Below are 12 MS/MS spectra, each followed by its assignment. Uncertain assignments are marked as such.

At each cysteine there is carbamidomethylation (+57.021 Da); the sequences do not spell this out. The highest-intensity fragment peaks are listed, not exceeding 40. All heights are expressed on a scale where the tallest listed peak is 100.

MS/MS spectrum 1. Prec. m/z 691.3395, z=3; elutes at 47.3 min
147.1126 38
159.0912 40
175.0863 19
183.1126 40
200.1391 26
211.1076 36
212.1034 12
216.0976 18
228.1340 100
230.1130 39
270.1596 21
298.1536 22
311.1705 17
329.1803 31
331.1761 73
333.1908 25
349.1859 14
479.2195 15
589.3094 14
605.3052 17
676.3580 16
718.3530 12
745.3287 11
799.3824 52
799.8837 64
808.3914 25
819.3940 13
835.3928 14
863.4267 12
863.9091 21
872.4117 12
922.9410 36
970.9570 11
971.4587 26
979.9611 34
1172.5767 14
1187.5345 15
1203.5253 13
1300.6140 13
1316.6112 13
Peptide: no confident match

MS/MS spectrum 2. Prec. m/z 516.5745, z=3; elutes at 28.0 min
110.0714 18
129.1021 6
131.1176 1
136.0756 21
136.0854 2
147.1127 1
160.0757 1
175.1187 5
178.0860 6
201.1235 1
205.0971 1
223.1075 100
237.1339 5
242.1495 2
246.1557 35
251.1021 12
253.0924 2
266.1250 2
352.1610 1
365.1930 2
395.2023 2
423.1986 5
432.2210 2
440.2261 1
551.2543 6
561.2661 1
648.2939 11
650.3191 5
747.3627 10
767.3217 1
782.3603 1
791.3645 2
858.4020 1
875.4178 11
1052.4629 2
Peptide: unidentified

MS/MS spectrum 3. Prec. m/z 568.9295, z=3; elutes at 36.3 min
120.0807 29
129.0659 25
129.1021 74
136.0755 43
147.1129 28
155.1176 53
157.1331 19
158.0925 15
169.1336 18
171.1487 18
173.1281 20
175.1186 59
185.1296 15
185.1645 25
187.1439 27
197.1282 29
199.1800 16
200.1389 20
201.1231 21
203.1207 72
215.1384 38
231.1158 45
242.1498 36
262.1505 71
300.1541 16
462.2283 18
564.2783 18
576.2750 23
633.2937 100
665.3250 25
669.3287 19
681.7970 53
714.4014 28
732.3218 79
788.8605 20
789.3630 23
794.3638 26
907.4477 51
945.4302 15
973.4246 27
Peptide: unknown

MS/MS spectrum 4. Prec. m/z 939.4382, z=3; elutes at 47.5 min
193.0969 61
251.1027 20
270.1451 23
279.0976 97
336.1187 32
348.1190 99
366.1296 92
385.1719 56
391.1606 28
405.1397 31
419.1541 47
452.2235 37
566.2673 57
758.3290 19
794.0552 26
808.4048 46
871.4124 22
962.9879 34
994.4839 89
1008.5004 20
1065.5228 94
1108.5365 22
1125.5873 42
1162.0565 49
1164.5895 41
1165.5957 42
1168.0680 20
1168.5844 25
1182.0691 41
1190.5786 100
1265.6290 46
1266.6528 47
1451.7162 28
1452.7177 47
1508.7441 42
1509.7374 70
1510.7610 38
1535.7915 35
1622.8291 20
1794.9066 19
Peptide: no peptide assigned

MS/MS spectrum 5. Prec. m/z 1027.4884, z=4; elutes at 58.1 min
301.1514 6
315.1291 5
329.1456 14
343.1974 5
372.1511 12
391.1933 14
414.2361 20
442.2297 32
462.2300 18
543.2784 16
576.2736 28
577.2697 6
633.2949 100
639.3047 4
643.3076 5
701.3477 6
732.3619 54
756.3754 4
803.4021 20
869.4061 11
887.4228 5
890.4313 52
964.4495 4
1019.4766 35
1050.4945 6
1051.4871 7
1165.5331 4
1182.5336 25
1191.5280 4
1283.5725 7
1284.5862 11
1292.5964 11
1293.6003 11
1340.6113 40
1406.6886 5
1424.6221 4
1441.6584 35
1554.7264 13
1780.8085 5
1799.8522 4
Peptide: unidentified

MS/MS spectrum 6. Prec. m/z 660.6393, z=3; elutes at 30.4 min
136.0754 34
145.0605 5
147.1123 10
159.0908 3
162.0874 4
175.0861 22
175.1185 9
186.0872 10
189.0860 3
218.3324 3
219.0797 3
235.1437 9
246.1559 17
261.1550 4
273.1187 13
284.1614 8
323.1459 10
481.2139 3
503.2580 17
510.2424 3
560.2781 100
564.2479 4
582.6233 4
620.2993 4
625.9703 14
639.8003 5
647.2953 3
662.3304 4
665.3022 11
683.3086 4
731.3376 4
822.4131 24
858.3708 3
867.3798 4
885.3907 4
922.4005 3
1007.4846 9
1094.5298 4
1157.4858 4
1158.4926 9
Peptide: unidentified

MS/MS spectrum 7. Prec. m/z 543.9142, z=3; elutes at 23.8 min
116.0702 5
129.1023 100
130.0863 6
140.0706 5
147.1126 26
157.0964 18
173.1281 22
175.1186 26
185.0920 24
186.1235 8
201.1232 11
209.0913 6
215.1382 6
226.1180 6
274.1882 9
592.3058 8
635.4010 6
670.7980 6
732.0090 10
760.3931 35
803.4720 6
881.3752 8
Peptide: none found

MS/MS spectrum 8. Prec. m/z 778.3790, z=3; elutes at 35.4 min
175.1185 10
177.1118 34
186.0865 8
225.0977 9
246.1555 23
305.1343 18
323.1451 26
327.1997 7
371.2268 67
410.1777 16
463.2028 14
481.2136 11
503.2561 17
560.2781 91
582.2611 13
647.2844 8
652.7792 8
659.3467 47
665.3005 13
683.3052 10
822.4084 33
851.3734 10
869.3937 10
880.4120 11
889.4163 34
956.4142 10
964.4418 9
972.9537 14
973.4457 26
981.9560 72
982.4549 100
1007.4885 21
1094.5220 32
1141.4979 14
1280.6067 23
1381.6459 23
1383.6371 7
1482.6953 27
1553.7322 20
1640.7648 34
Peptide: unidentified

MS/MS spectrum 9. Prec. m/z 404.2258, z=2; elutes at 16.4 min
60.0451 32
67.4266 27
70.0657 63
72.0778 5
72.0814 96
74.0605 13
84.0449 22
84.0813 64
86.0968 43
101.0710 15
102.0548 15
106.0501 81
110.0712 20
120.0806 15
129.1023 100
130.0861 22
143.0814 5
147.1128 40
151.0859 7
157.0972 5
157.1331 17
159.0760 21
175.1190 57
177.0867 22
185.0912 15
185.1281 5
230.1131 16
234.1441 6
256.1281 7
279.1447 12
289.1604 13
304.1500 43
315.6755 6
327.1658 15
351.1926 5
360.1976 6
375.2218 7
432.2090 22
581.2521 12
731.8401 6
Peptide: no confident match

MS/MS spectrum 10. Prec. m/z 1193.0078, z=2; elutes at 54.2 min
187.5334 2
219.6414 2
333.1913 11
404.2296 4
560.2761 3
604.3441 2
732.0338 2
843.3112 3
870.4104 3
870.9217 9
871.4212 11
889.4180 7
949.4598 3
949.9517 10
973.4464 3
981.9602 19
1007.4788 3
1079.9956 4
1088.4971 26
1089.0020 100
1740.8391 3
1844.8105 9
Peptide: no peptide assigned

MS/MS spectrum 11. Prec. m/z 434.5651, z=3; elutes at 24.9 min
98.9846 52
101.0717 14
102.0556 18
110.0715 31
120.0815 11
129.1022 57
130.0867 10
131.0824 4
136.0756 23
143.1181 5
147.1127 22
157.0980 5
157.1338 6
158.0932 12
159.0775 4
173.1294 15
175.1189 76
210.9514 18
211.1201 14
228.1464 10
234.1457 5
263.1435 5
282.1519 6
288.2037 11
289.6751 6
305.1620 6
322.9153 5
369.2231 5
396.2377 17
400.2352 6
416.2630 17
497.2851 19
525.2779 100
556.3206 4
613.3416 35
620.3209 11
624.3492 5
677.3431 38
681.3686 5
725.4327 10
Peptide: not identified

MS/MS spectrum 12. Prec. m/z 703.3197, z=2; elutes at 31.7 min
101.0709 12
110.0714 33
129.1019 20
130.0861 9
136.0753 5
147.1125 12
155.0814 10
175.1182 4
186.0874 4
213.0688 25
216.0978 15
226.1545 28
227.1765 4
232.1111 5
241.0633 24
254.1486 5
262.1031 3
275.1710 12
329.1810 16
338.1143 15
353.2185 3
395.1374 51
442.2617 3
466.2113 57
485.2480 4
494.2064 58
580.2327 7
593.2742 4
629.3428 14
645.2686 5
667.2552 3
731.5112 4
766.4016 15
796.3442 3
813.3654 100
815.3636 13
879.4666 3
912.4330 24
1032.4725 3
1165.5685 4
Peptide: unknown

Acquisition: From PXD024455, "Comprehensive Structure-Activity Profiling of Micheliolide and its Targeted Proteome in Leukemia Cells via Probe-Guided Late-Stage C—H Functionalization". Biological source: Homo sapiens. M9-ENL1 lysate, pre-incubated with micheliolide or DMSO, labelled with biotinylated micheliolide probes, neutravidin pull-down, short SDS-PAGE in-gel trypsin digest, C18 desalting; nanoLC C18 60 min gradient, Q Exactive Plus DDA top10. The sample: strain: M9-ENL1; material: cell lysate; extract: neutravidin pull-down with biotinylated micheliolide probe. The protease used was trypsin. The instrument in this experiment was Q Exactive Plus; ions were fragmented by HCD.